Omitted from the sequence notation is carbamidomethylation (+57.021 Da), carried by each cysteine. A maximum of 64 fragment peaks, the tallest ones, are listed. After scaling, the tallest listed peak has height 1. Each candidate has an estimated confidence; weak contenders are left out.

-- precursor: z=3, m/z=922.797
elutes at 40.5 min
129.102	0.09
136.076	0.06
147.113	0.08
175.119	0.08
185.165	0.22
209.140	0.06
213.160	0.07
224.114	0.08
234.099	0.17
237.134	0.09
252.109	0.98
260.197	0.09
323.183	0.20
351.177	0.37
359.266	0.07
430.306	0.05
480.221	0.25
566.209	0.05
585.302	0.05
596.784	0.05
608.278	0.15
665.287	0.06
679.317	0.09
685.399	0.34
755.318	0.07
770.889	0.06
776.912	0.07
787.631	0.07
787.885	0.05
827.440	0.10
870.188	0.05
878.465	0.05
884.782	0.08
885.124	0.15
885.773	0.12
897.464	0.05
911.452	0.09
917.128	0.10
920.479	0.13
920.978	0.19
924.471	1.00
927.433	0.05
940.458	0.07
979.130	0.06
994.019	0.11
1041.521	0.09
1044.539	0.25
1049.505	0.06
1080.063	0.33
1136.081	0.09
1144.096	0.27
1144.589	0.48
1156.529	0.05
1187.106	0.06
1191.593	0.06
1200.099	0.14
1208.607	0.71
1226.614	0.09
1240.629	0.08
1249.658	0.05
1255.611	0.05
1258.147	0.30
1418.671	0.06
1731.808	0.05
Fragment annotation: {"175.119": "y1 +R", "685.399": "y7", "1226.614": "y12", "776.912": "y15^2 +GLR", "827.440": "y16^2 +T", "920.479": "y17^2 +W", "994.019": "y18^2 +F", "1044.539": "y19^2 +T", "1080.063": "y20^2 +A", "1144.096": "y21^2 +Q", "1208.607": "y22^2 +E", "1258.147": "y23^2 +V", "884.782": "y24^3 +H", "252.109": "b3 +GGH", "351.177": "b4 +V", "480.221": "b5 +E", "608.278": "b6 +Q", "679.317": "b7 +A", "927.433": "b9 +TF", "770.889": "b14^2", "1200.099": "y22-17^2", "234.099": "b3-18", "224.114": "a3", "323.183": "a4", "917.128": "precursor-17^3", "209.140": "HV-28 internal", "237.134": "HV internal", "885.124": "y24^3 iso1", "920.978": "y17^2 iso1", "1144.589": "y21^2 iso1"}
Proposed peptides:
1. GGHVEQATFWTGLRPMTPDGTPVVGR (confidence 99%)
Modified residues: none | Theoretical neutral mass: 2765.3708 Da | Backbone bonds with an ion: 13 of 25 | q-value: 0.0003 | Source protein: D-amino acid dehydrogenase (dadA, P0A6J7) | Residues: 342-367 | Protein's organism: Escherichia coli | Neutral mass: 2765.369 Da | Residues whose order the peaks leave open: G12-R14, P15-D19, G20-G25

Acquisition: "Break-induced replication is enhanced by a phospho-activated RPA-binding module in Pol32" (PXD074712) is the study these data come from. The study's record names Escherichia coli and Saccharomyces cerevisiae. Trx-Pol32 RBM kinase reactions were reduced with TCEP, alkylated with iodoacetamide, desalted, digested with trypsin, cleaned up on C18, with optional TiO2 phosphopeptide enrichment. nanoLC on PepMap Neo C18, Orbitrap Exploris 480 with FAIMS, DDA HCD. Sample details: material: recombinant Trx-Pol32 RBM (aa 248-264) fusion protein expressed in E. coli; treatment: in vitro kinase reaction with TAP-tagged Cdc7. The peptides result from digestion with trypsin. Instrument and fragmentation method: Orbitrap Exploris 480, HCD.